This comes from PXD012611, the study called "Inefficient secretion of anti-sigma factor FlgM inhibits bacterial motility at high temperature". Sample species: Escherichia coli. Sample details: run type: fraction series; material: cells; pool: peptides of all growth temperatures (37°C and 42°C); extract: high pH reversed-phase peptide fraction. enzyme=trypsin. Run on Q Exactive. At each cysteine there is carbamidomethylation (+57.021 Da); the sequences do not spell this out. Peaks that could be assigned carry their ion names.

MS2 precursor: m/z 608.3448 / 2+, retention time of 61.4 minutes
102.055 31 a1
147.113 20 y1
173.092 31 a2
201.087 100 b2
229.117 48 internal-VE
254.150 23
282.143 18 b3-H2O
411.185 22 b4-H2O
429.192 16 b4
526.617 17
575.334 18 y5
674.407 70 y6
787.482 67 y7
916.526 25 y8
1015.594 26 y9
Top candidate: EAVEIVSEVLK [confident, 99%]
Calculated mass: 1214.6758 Da
Precursor error: -0.6 ppm
Share of listed intensity explained: 92%
Bond coverage: 6 of 10
Protein: Phosphoglucomutase (pgm, P36938)
Residues: 534-544
Protein's organism: Escherichia coli
Order not fixed by the main ion series: E1-A2, S7-L10